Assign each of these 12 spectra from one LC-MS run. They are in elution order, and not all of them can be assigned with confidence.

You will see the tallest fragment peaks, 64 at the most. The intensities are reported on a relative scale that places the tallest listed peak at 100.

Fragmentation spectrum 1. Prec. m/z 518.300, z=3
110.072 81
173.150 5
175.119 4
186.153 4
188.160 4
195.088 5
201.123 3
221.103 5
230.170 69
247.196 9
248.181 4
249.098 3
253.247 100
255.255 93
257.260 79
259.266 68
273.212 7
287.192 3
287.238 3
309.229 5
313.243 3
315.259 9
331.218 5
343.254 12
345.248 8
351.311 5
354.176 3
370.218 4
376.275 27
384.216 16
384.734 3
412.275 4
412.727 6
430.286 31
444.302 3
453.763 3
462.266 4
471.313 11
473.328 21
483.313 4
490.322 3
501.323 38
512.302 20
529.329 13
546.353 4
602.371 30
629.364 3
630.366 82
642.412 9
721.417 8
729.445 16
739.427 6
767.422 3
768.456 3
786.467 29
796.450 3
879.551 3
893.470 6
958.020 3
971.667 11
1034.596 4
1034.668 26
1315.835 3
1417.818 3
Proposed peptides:
1. (tmt)-LSAEHGSLH(ox)K(tmt) (prob. 90%)
Calculated mass: 1551.8775 Da; Matched intensity: 50%; Neutral mass: 1551.878 Da
Annotation: 110.07 = imm(H), 195.09 = int(HG), 201.12 = int(SL), 230.17 = tag ion, 315.26 = a1, 343.25 = b1, 354.18 = int(SLH(ox)), 376.28 = y1, 384.22 = b5^2+, 384.73 = y5-H2O^2+, 412.28 = b2-H2O, 412.73 = b6^2+, 430.29 = b2, 462.27 = y6^2+, 473.33 = a3, 483.31 = b3-H2O, 501.32 = b3, 529.33 = y2, 602.37 = a4, 630.37 = b4, 642.41 = y3, 729.45 = y4, 739.43 = a5, 767.42 = b5, 768.46 = y5-H2O, 786.47 = y5, 893.47 = b7-H2O

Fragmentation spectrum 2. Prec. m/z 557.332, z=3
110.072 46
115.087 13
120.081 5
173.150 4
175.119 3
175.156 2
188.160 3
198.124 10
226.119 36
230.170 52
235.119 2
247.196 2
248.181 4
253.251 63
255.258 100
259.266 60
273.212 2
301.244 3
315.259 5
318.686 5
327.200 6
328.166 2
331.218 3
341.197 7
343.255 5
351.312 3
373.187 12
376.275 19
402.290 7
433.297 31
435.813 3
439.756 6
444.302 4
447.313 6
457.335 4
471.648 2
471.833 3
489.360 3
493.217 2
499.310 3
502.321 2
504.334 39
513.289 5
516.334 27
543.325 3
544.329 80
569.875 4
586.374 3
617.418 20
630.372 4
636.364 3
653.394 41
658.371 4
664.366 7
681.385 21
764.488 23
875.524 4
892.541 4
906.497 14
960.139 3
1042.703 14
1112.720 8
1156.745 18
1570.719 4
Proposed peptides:
1. (tmt)-K(lac)NHPQFLAGK(tmt) (prob. 75%)
2. other (prob. 25%)
Neutral mass: 1668.974 Da
Annotation: 110.07 = imm(H), 120.08 = imm(F), 198.12 = int(PQ-CO), 226.12 = int(PQ), 230.17 = tag ion, 235.12 = int(HP), 341.20 = b3^2+, 373.19 = int(PQF), 376.28 = y1, 402.29 = a1, 433.30 = y2, 504.33 = y3, 516.33 = a2, 544.33 = b2, 617.42 = y4, 653.39 = a3, 664.37 = b3-NH3, 681.39 = b3, 764.49 = y5, 875.52 = y6-NH3, 892.54 = y6, 906.50 = b5

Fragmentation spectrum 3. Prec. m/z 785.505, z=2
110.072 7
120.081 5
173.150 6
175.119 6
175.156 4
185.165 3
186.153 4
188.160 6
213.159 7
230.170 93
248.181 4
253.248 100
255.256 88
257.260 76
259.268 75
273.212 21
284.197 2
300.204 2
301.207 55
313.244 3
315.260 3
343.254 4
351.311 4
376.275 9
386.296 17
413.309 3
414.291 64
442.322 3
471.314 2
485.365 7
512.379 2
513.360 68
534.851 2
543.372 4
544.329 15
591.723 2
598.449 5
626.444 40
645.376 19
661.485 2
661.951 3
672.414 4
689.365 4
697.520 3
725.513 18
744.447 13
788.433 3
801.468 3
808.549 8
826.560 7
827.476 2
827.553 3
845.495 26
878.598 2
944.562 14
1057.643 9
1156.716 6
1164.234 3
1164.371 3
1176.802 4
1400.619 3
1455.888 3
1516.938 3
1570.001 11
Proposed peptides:
1. (tmt)-AIVIVTVTE(-h2o)GK(tmt) (prob. 70%)
2. (tmt)-AIVIVTVT(-h2o)EGK(tmt) (prob. 15%)
These differ only in where the modification sits.
Neutral mass: 1568.995 Da
Annotation under the best match: 185.17 = int(IV-CO), 213.16 = int(IV), 230.17 = tag ion, 273.21 = a1, 301.21 = b1, 376.28 = y1, 386.30 = a2, 414.29 = b2, 485.37 = a3, 513.36 = b3, 544.33 = y3, 598.45 = a4, 626.44 = b4, 645.38 = y4, 697.52 = a5, 725.51 = b5, 744.45 = y5, 808.55 = b6-H2O, 826.56 = b6, 827.48 = y6-H2O, 845.50 = y6, 944.56 = y7, 1057.64 = y8, 1156.72 = y9, 1570.00 = prec

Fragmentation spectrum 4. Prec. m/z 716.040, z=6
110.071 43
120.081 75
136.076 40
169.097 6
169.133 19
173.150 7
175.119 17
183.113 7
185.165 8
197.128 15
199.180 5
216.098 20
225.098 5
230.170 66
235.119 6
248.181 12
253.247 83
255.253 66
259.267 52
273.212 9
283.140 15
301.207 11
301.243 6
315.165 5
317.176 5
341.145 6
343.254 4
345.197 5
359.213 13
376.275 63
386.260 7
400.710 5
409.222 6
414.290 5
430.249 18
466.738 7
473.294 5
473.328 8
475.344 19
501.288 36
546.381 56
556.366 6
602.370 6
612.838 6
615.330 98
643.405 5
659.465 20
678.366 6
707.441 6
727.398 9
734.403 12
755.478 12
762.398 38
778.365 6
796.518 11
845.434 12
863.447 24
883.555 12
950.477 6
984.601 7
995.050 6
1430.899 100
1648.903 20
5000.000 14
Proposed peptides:
1. [+229.1629]-EAANFTSQVIIMNHPGQIGNGYAPVLDCHTSHIAVK[+229.1629] (prob. 90%)
Neutral mass: 4290.196 Da
Annotation: 110.07 = imm(H), 120.08 = imm(F), 136.08 = imm(Y), 169.10 = int(AP), 169.13 = int(PV-CO), 197.13 = int(PV), 216.10 = int(SQ), 225.10 = int(SH), 230.17 = tag ion, 235.12 = int(HP), 283.14 = int(PGQ), 315.17 = int(SQV), 359.21 = b1, 376.28 = y1, 409.22 = int(SHIA), 430.25 = b2, 473.29 = a3, 475.34 = y2, 501.29 = b3, 546.38 = y3, 612.84 = y9^2+, 615.33 = b4, 659.47 = y4, 734.40 = a5, 762.40 = b5, 796.52 = y5, 845.43 = b6-H2O, 863.45 = b6, 883.56 = y6, 950.48 = b7, 984.60 = y7, 1648.90 = y13

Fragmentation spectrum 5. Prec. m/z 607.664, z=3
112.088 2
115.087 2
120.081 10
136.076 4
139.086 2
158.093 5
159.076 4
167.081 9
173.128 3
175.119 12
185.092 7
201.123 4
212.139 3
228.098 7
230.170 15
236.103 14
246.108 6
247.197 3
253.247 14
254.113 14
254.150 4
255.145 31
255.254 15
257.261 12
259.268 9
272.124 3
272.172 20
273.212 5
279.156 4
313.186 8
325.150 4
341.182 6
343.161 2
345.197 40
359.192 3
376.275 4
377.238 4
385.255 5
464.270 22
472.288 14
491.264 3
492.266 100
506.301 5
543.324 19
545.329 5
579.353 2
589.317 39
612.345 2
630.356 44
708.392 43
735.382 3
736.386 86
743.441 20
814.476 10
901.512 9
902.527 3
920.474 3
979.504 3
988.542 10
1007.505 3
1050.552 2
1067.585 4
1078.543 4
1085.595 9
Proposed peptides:
1. (tmt)-DFPFPSSALSASLPR (prob. 75%)
2. other (prob. 25%)
Neutral mass: 1819.970 Da
Annotation: 112.09 = imm(R-NH3), 120.08 = imm(F), 158.09 = y1-NH3, 159.08 = int(SA), 167.08 = int(PS-H2O), 173.13 = int(LS-CO), 175.12 = y1, 185.09 = int(PS), 201.12 = int(LS), 228.10 = int(SSA-H2O), 230.17 = tag ion, 246.11 = int(SSA), 254.11 = int(PSS-H2O), 255.15 = y2-NH3, 272.12 = int(PSS), 272.17 = y2, 343.16 = int(PSSA), 345.20 = b1, 359.19 = int(SSAL), 385.26 = y3, 464.27 = a2, 472.29 = y4, 492.27 = b2, 543.32 = y5, 589.32 = b3, 612.35 = y6-H2O, 630.36 = y6, 708.39 = a4, 736.39 = b4, 743.44 = y7, 814.48 = y8, 901.51 = y9, 920.47 = b6, 979.50 = a7, 988.54 = y10, 1007.51 = b7, 1050.55 = a8, 1067.59 = y11-H2O, 1078.54 = b8, 1085.60 = y11

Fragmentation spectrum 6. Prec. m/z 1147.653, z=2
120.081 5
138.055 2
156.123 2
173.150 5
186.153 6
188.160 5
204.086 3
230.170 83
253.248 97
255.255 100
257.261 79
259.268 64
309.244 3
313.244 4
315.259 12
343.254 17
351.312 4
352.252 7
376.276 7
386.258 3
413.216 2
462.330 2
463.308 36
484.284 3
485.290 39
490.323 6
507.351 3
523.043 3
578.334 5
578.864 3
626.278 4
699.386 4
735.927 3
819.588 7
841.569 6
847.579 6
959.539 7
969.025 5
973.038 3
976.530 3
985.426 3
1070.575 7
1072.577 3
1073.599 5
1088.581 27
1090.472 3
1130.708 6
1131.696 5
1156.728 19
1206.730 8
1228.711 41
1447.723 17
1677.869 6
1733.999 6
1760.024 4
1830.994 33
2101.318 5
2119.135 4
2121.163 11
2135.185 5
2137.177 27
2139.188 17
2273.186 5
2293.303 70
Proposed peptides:
1. (tmt)-LFK(tmt)PFDELFVDSK(tmt), carrying a sodium ion in place of a proton (+21.982 Da) at an undetermined site (prob. 90%)
Neutral mass: 2293.291 Da
Annotation: 120.08 = imm(F), 230.17 = tag ion, 315.26 = a1, 343.25 = b1, 376.28 = y1, 462.33 = a2, 463.31 = y2, 490.32 = b2, 699.39 = y4, 819.59 = a3, 847.58 = b3, 959.54 = y6, 976.53 = y12^2+, 1070.58 = y7-H2O, 1088.58 = y7, 1206.73 = b6, 1447.72 = y10

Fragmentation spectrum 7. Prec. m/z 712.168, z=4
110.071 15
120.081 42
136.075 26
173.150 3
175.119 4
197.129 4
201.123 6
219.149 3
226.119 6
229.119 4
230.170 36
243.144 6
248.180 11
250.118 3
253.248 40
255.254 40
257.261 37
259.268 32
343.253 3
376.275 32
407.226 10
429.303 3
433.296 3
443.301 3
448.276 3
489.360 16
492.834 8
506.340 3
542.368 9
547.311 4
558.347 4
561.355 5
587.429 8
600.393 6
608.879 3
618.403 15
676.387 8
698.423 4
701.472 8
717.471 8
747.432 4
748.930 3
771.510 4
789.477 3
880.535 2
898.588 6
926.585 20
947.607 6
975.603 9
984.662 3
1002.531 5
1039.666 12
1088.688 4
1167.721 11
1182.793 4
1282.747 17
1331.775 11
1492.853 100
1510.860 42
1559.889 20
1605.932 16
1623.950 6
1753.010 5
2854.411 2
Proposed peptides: unknown
Neutral mass: 2844.643 Da

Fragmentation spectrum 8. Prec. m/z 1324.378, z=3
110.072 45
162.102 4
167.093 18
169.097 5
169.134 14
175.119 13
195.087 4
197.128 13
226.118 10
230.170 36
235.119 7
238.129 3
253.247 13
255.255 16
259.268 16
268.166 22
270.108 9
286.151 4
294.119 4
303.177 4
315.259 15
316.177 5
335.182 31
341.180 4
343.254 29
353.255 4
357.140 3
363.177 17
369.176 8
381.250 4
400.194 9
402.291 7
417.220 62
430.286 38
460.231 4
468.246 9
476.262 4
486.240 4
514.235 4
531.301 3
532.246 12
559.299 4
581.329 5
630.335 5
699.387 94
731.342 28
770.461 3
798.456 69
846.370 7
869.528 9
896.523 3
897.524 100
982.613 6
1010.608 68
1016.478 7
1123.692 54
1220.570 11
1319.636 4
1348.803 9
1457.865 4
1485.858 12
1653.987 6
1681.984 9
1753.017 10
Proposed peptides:
1. (tmt)-LSPGDVVIIPAGHPVAISASSNLNLVGFGINAEN(deam)NQR (prob. 80%)
2. (tmt)-LSPGDVVIIPAGHPVAISASSNLNLVGFGIN(deam)AENNQR (prob. 20%)
These differ only in where the modification sits.
Neutral mass: 3970.112 Da
Annotation under the best match: 110.07 = imm(H), 167.09 = int(GH-CO), 169.10 = int(PA), 169.13 = int(PV-CO), 175.12 = y1, 195.09 = int(GH), 197.13 = int(PV), 226.12 = int(PAG), 230.17 = tag ion, 235.12 = int(HP), 268.17 = int(PVA), 270.11 = int(PGD), 286.15 = y2-NH3, 303.18 = y2, 315.26 = a1, 343.25 = b1, 357.14 = int(SPGD), 363.18 = int(PAGH), 369.18 = int(PGDV), 381.25 = int(PVAI), 400.19 = y3-NH3, 402.29 = a2, 417.22 = y3, 430.29 = b2, 460.23 = int(PAGHP), 468.25 = int(PGDVV), 514.24 = y4-H2O, 532.25 = y4, 559.30 = int(PAGHPV), 581.33 = int(PGDVVI), 699.39 = b5, 770.46 = a6, 798.46 = b6, 846.37 = y7, 869.53 = a7, 897.52 = b7, 982.61 = a8, 1010.61 = b8, 1016.48 = y9, 1123.69 = b9, 1220.57 = y11, 1319.64 = y12, 1348.80 = b12, 1457.87 = a13, 1485.86 = b13, 1653.99 = a15, 1681.98 = b15, 1753.02 = b16

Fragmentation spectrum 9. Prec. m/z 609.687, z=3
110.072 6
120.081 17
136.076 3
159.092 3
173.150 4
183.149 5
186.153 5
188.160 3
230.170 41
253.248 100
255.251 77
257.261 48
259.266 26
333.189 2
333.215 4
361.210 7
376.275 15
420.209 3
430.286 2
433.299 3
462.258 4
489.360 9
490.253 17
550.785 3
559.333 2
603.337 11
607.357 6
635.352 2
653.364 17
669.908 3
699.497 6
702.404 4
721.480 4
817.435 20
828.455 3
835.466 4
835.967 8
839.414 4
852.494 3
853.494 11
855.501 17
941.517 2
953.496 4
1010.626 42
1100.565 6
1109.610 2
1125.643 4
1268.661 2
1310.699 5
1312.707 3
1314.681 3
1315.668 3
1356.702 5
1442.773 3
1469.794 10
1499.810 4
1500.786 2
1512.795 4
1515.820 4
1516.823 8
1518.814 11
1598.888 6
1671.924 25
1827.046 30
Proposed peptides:
1. (tmt)-MELVDAAFPLLK(tmt) and a sodium ion in place of a proton (+21.982 Da), position not fixed by the fragments (prob. 40%)
2. other (prob. 60%)
Neutral mass: 1826.039 Da
Annotation: 120.08 = imm(F), 230.17 = tag ion, 333.22 = a1, 361.21 = b1, 376.28 = y1, 462.26 = a2, 489.36 = y2, 490.25 = b2, 603.34 = b3, 699.50 = y4, 702.40 = b4, 839.41 = b5, 1125.64 = y8, 1827.05 = prec

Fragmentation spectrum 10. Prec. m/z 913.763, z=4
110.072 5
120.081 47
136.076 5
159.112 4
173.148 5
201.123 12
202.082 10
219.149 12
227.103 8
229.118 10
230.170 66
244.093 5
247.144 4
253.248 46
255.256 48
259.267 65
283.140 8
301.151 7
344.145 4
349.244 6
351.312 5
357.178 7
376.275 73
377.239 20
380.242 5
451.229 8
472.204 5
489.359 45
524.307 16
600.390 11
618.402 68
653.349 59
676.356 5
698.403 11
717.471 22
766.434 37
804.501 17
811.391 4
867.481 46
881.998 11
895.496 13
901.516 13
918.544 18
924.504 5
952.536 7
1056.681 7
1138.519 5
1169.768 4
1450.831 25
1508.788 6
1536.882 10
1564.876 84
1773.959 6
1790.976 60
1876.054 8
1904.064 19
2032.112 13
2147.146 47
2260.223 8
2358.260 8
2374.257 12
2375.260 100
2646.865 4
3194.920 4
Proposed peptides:
1. (tmt)-FFEITPEK(tmt)NPQ(deam)LQDLDIFVNSVEIK(tmt) (prob. 35%)
2. (tmt)-FFEITPEK(tmt)NPQLQDLDIFVNSVEIK(tmt) via the M+1 peak (prob. 35%)
3. (tmt)-FFEITPEK(tmt)NPQLQ(deam)DLDIFVNSVEIK(tmt) (prob. 20%)
Neutral mass: 3651.023 Da
Annotation under the best match: 120.08 = imm(F), 201.12 = int(DL-CO), 202.08 = int(NS), 219.15 = int(FV-CO), 227.10 = int(PE), 229.12 = int(DL), 230.17 = tag ion, 244.09 = int(QD), 247.14 = int(FV), 283.14 = int(VNS-H2O), 301.15 = int(VNS), 344.15 = int(DLD), 349.24 = a1, 357.18 = int(LQD), 376.28 = y1, 377.24 = b1, 472.20 = int(QDLD), 489.36 = y2, 524.31 = b2, 600.39 = y3-H2O, 618.40 = y3, 653.35 = b3, 698.40 = int(PEK(tmt)N), 717.47 = y4, 766.43 = b4, 804.50 = y5, 867.48 = b5, 901.52 = y6-NH3, 918.54 = y6, 924.50 = int(PEK(tmt)NPQ(deam)), 952.54 = b12^2+, 1450.83 = b8, 1536.88 = a9, 1564.88 = b9, 1773.96 = b11-NH3, 1790.98 = b11, 1876.05 = a12, 1904.06 = b12, 2032.11 = b13, 2147.15 = b14, 2260.22 = b15, 2375.26 = b16

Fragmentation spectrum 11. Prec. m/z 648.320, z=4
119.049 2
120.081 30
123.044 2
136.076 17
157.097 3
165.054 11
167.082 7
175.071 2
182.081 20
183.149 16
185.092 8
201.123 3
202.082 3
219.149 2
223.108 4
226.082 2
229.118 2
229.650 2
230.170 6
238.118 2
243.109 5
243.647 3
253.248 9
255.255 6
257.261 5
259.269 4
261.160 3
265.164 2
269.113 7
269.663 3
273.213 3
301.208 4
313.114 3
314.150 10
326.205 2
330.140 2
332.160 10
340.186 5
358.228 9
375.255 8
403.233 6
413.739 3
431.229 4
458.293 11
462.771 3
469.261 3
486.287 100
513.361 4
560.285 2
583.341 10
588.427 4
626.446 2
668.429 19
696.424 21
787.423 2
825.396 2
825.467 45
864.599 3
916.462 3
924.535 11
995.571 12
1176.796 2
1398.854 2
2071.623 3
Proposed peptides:
1. [+229.1629]-AGQPIEVAPSFVFLASNQC[+45.9877]SSY (prob. 90%)
Neutral mass: 2589.251 Da
Annotation: 120.08 = imm(F), 136.08 = imm(Y), 157.10 = int(PS-CO), 167.08 = int(PS-H2O), 175.07 = int(SS), 182.08 = y1, 185.09 = int(PS), 201.12 = int(EV-CO), 202.08 = int(SN), 229.12 = int(EV), 230.17 = tag ion, 243.11 = int(NQ), 261.16 = int(FL), 269.11 = y2, 273.21 = a1, 301.21 = b1, 314.15 = int(PSF-H2O), 330.14 = int(SNQ), 332.16 = int(PSF), 340.19 = int(PIE), 358.23 = b2, 431.23 = int(PSFV), 458.29 = a3, 469.26 = b3-NH3, 486.29 = b3, 583.34 = b4, 668.43 = a5, 696.42 = b5, 825.47 = b6, 924.54 = b7, 995.57 = b8

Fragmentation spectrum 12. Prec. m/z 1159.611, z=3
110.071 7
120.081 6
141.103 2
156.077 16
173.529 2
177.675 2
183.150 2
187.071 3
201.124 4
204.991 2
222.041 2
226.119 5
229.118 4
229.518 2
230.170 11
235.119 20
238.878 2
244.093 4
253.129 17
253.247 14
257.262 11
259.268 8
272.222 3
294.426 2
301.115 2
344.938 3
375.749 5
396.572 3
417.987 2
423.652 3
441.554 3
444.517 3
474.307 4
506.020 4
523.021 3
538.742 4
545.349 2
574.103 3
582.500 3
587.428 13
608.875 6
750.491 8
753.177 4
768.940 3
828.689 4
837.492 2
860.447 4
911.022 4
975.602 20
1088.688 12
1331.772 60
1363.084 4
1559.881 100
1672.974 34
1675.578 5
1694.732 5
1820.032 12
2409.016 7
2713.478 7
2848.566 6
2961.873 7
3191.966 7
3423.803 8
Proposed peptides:
1. [+229.1629]-K[+229.1629]YPQLQDLDLFVSC[+45.9877]VEINEGALMLPH (prob. 90%)
Neutral mass: 3475.811 Da
Annotation: 110.07 = imm(H), 120.08 = imm(F), 156.08 = y1, 187.07 = int(EG), 201.12 = int(DL-CO), 226.12 = int(PQ), 229.12 = int(DL), 230.17 = tag ion, 235.12 = y2-H2O, 244.09 = int(QD), 253.13 = y2, 301.12 = int(NEG), 375.75 = b2^2+, 587.43 = b1, 608.88 = b6^2+, 750.49 = b2, 975.60 = b4, 1088.69 = b5, 1331.77 = b7, 1559.88 = b9, 1672.97 = b10, 1820.03 = b11

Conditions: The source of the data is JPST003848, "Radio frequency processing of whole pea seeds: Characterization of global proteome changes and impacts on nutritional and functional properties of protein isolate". Species: Lathyrus oleraceus subsp. oleraceus. Conditions of this sample: material: seed protein isolate. The peptides result from digestion with trypsin. The experiment used Q Exactive as its mass spectrometer.